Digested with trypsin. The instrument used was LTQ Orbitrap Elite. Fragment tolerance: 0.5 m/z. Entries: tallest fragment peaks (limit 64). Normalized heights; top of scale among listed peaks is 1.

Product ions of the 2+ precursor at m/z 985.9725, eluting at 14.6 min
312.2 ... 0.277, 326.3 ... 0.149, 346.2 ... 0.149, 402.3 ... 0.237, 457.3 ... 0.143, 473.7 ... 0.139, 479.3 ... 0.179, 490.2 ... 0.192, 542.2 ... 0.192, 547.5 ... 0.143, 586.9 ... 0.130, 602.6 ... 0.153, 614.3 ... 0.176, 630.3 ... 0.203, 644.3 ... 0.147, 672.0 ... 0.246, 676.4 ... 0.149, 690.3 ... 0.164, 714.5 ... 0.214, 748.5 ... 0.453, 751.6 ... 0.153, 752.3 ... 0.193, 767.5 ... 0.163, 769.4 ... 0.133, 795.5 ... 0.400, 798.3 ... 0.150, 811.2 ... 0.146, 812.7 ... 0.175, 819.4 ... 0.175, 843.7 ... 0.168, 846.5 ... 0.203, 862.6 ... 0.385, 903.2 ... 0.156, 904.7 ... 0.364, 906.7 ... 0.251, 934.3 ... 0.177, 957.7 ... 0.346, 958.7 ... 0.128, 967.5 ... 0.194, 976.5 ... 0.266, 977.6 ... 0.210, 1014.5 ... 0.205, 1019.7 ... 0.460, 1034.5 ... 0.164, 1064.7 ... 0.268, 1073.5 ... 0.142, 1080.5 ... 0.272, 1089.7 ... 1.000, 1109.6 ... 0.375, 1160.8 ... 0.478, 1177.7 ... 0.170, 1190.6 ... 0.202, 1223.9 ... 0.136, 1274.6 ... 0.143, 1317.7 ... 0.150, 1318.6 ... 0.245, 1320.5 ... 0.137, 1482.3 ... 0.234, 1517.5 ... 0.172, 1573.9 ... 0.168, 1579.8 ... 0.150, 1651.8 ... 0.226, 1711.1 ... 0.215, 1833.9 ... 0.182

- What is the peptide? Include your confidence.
    LM(ox)NDFSSALNNFQAVQR | 99%

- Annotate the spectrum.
  m/z 1089.7: y9
m/z 1160.8: y10
m/z 748.5: y6
m/z 862.6: y7
m/z 1109.6: b10
m/z 976.5: y8
m/z 402.3: y3
m/z 1651.8: b15-NH3
m/z 977.6: y8 iso1
m/z 967.5: a9
m/z 490.2: b4
m/z 1317.7: y12-NH3
m/z 1579.8: y14-NH3